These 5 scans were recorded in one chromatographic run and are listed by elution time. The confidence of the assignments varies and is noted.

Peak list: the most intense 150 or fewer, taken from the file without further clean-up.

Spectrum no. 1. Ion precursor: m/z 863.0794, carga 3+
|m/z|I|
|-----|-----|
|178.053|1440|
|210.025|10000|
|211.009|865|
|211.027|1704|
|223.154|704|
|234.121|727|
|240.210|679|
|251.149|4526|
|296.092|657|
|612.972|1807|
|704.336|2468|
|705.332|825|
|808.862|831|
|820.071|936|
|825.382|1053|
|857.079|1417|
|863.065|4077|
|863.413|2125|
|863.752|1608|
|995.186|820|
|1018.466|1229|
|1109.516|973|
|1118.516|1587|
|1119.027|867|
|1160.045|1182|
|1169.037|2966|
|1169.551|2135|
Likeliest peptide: LHTSLAYQDEGIAPLHVPTQC(cam)AK plus a calcium ion in place of two protons (+37.947 Da), site not determined
Conf.: 40%
Could also be: other [60%]
Observed mass: 2586.216 Da
Peak labels: 223.154 a2, 251.149 b2, 704.336 y6, 825.382 y22^3+, 857.079 p-H2O^3+, 1018.466 y18^2+, 1109.516 y20-H2O^2+, 1118.516 y20^2+, 1119.027 y20^2+ isotope, 1160.045 y21-H2O^2+, 1169.037 y21^2+

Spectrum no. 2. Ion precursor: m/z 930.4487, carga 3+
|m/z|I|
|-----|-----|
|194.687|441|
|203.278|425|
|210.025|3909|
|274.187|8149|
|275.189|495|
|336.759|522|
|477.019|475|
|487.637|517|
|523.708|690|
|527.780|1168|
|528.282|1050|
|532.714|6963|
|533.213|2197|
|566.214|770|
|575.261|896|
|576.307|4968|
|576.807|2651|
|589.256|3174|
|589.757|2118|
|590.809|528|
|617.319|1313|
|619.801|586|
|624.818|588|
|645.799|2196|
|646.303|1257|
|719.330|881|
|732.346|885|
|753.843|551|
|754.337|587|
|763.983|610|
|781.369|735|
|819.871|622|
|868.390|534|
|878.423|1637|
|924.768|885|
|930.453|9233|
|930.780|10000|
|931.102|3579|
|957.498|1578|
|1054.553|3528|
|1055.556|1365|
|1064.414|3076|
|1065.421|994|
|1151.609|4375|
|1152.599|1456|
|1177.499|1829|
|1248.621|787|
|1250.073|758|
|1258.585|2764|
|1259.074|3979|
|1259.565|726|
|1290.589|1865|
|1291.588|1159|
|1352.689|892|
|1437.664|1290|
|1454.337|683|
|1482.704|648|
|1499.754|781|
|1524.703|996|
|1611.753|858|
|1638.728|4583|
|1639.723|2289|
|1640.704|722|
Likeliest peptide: C(pyrocam)HREPNATDLLFSNPPPKDEVDVR
Conf.: 70%
Could also be: other [30%]
Observed mass: 2788.324 Da
Peak labels: 274.187 y2, 275.189 y2 isotope, 523.708 b9-H2O^2+, 527.780 y9^2+, 528.282 y9^2+ isotope, 532.714 b9^2+, 533.213 b9^2+ isotope, 566.214 b4, 576.307 y10^2+, 576.807 y10^2+ isotope, 589.256 b10^2+, 589.757 b10^2+ isotope, 617.319 y5, 624.818 y11-NH3^2+, 645.799 b11^2+, 646.303 b11^2+ isotope, 719.330 b12^2+, 732.346 y6, 753.843 b13-H2O^2+, 754.337 b13-NH3^2+, 819.871 b14^2+, 868.390 b15^2+, 924.768 p-NH3^3+, 930.453 p^3+, 930.780 p^3+ isotope, 957.498 y8, 1054.553 y9, 1055.556 y9 isotope, 1064.414 b9, 1065.421 b9 isotope, 1151.609 y10, 1177.499 b10, 1248.621 y11-NH3, 1250.073 b22-NH3^2+, 1258.585 b22^2+, 1290.589 b11, 1291.588 b11 isotope, 1352.689 y12, 1437.664 b12, 1482.704 y13-NH3, 1499.754 y13, 1524.703 b13, 1638.728 b14, 1639.723 b14 isotope

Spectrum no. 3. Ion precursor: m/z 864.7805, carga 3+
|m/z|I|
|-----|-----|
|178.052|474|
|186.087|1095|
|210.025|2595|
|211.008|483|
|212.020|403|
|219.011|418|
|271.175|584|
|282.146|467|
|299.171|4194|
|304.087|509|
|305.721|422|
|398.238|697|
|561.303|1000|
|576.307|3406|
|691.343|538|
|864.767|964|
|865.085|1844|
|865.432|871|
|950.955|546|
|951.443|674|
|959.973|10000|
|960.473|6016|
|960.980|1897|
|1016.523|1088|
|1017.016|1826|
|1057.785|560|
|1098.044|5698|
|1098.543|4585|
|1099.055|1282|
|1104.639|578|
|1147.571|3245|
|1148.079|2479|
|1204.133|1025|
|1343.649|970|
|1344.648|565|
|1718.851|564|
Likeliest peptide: NALVYIPITTNRGSC(cam)GALN(deam)SNTVR
Conf.: 80%
Could also be: NALVYIPITTN(deam)RGSC(cam)GALNSNTVR [5%]; other [15%]
The peaks do not settle the modification site.
Observed mass: 2591.320 Da
Peak labels under the best match: 186.087 b2, 271.175 a3, 282.146 b3-NH3, 299.171 b3, 398.238 b4, 561.303 b5, 576.307 y5, 691.343 y6, 950.955 y18-H2O^2+, 951.443 y18-NH3^2+, 959.973 y18^2+, 960.473 y18^2+ isotope, 960.980 y18^2+ 2nd isotope, 1016.523 y19^2+, 1017.016 y19^2+ isotope, 1098.044 y20^2+, 1098.543 y20^2+ isotope, 1099.055 y20^2+ 2nd isotope, 1147.571 y21^2+, 1148.079 y21^2+ isotope, 1204.133 y22^2+

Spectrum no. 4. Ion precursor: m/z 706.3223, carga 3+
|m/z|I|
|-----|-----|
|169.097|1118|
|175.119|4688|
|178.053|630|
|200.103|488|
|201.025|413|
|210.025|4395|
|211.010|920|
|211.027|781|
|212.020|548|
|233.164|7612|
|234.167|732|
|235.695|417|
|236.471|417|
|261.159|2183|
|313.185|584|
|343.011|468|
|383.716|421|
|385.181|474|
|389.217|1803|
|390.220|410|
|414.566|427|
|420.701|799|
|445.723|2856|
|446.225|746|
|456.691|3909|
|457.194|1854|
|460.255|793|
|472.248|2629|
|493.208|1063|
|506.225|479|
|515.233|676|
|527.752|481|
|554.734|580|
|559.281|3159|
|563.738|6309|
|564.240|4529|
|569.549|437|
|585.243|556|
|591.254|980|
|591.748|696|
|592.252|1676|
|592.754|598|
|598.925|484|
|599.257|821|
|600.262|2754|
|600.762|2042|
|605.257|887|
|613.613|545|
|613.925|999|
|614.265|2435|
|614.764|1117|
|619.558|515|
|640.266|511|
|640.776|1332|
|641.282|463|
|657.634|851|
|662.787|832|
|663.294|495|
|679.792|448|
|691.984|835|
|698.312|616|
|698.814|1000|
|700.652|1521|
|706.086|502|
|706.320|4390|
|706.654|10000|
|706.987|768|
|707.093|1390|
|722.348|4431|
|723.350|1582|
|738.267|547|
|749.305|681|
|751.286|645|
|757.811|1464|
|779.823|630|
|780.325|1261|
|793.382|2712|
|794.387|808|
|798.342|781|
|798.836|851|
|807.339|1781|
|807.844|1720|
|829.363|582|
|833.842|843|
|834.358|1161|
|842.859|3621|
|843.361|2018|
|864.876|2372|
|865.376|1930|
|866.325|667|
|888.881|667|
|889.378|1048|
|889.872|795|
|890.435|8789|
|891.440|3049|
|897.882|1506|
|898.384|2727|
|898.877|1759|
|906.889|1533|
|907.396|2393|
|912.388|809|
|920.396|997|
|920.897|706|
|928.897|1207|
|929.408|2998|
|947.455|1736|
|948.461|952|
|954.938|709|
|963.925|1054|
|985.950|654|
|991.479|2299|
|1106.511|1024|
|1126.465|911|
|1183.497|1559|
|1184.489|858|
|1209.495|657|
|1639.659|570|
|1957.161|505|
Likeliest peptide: FLQAVAEDVDTPAYSPAER plus a calcium ion in place of two protons (+37.947 Da), site not determined
Conf.: 90%
Could also be: -
Observed mass: 2115.945 Da
Peak labels: 169.097 internal-PA, 175.119 y1, 200.103 internal-QA, 233.164 a2, 234.167 a2 isotope, 261.159 b2, 313.185 internal-LQA, 389.217 b3, 390.220 b3 isotope, 445.723 y8^2+, 446.225 y8^2+ isotope, 460.255 b4, 472.248 y4, 559.281 y5, 679.792 y12^2+, 700.652 p-NH3^3+, 706.320 p^3+, 706.654 p^3+ isotope, 706.987 p^3+ 2nd isotope, 722.348 y6, 723.350 y6 isotope, 779.823 y14^2+, 793.382 y7, 794.387 y7 isotope, 829.363 y15^2+, 864.876 y16^2+, 865.376 y16^2+ isotope, 890.435 y8, 891.440 y8 isotope, 912.388 b8, 920.396 y17-NH3^2+, 920.897 y17-NH3^2+ isotope, 928.897 y17^2+, 991.479 y9, 1106.511 y10, 1126.465 b10, 1209.495 b11-H2O, 1639.659 y15-H2O

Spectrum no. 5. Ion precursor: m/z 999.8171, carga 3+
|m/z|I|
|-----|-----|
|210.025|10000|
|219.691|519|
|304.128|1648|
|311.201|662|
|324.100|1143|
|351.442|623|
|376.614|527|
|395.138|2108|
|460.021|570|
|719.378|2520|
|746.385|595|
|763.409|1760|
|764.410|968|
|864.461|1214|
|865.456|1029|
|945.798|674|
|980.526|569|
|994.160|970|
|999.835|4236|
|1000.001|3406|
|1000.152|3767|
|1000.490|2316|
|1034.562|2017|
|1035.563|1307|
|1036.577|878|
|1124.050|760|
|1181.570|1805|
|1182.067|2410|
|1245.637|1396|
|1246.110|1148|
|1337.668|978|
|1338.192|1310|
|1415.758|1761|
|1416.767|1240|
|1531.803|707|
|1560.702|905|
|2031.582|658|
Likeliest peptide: YC(cam)ALKDASEFIFDGPNLGITPYGGLTR, carrying a sodium ion in place of a proton (+21.982 Da) at an undetermined site
Conf.: 40%
Could also be: other [60%]
Observed mass: 2996.429 Da
Peak labels: 324.100 b2, 395.138 b3, 746.385 y7-NH3, 763.409 y7, 764.410 y7 isotope, 864.461 y8, 1034.562 y10, 1035.563 y10 isotope, 1124.050 y21^2+, 1181.570 y22^2+, 1182.067 y22^2+ isotope, 1337.668 y25^2+, 1415.758 y14, 1416.767 y14 isotope

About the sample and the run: Species listed for the study: Leishmania tarentolae and Trypanosoma cruzi cruzi. Enzyme used for proteolysis: trypsin. For these measurements the instrument was Q Exactive.